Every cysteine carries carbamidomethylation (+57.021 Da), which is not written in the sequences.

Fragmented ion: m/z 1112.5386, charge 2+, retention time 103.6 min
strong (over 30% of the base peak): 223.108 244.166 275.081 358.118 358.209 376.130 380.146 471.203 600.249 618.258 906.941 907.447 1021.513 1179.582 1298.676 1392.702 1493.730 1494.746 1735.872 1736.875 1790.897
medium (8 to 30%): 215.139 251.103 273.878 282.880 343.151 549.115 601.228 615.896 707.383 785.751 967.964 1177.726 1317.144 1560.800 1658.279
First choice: NCTIEITNVSANYCLINPK
Estimated probability: 99%
Mods: only the fixed ones; Formula: C94H154N26O32S2; Monoisotopic mass: 2223.0664 Da; Error: -1.7 ppm; Matched intensity: 53%; Cleavages seen: 10 of 18; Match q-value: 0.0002; Protein match: Bryoporin-like (LOC115574957, A0A671XS76); Species: Sparus aurata; Residues whose order the peaks leave open: N1-C2, N8-V9, S10-A11, N12-I16, P18-K19
Annotated peaks:
y2+ +PK: 244.166
y3+ +N: 358.209
y8+: 1021.513
y10+ +SA: 1179.582
y12+ +NV: 1392.702
y13+ +T: 1493.730
y15+ +EI: 1735.872
b2+ +NC: 275.081
b3+ +T: 376.130
b5+ +IE: 618.258
b3-H2O+: 358.118
b4-H2O+: 471.203
b5-H2O+: 600.249
b5-NH3+: 601.228
internal-TI: 215.139
y15+ iso1: 1736.875

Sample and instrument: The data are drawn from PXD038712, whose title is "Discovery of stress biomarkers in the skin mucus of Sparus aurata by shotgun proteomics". The sample comes from Sparus aurata. Sample details: material: skin mucus; treatment: hypoxia. Protease: trypsin. For these measurements the instrument was Q Exactive.